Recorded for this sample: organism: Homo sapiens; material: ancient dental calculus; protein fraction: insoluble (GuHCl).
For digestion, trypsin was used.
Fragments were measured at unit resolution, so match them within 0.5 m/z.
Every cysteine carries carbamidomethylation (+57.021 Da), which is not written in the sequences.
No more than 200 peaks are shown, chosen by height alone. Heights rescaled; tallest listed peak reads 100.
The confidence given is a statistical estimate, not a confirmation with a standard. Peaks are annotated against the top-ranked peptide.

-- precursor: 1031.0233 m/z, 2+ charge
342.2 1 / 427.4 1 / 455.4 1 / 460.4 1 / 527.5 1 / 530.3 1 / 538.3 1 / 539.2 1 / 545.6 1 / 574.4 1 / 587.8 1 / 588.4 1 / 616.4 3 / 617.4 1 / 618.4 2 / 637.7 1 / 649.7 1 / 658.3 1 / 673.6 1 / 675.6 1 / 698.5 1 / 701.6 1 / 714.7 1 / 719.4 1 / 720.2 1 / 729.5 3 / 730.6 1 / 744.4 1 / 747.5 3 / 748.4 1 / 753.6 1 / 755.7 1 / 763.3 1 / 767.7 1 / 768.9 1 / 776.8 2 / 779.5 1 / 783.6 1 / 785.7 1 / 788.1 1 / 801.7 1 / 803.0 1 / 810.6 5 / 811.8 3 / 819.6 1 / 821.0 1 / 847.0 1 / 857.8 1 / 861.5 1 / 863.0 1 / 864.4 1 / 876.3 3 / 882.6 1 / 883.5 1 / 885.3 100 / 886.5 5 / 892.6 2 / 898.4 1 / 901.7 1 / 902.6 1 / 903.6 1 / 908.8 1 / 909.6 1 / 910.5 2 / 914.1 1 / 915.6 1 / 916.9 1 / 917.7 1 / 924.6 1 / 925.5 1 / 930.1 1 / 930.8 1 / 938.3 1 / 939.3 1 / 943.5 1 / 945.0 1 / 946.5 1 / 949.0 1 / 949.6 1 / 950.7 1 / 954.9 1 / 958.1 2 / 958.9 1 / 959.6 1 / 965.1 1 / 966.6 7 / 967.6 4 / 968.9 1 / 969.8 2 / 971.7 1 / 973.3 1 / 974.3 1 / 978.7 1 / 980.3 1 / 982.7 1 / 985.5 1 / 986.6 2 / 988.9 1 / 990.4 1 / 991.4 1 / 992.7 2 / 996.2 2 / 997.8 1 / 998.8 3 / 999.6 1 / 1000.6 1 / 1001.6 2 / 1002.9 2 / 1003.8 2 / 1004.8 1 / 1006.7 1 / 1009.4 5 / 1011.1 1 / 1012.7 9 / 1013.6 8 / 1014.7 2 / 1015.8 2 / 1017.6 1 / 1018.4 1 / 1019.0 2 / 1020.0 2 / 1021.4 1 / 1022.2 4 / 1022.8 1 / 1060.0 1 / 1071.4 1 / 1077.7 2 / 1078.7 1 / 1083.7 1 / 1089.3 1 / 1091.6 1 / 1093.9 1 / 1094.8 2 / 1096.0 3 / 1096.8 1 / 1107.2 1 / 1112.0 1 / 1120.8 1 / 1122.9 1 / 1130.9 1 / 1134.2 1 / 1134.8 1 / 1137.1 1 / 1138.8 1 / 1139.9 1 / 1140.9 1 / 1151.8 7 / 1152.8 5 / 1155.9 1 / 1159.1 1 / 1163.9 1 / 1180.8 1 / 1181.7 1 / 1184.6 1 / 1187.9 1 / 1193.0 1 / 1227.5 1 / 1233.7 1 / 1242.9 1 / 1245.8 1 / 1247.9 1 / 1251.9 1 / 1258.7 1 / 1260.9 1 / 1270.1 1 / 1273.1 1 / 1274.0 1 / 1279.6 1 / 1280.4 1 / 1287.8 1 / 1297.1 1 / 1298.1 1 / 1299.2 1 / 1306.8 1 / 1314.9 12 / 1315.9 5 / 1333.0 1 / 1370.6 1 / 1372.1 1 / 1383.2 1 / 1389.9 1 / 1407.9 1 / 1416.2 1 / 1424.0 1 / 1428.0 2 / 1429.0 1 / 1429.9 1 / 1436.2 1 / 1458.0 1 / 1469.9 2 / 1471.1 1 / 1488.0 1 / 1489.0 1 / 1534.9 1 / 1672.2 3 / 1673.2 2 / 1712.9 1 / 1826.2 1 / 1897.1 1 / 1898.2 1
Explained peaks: 810.6 y7, 1094.8 y11, 1151.8 y12 +G, 1314.9 y13 +Y, 1428.0 y14 +I, 1672.2 y16 +PF, 885.3 y17²⁺ +P, 747.5 b6, 910.5 b7 +Y, 876.3 y17-H2O²⁺, 616.4 b5-H2O, 729.5 b6-H2O, 1022.2 p-H2O²⁺, 617.4 b5-H2O+i, 730.6 b6-H2O+i, 748.4 b6+i, 1315.9 y13+i, 1429.0 y14+i, 1673.2 y16+i
Candidate: EYPPFIYGGAGVHVNELAK, probability 0.99
Modifications: none
Formula: C97H141N23O27
Theoretical neutral mass: 2060.0367 Da
Precursor mass error: -2.3 ppm
Matched intensity: 42%
Backbone bonds with an ion: 7 of 18
Measured neutral mass: 2060.032 Da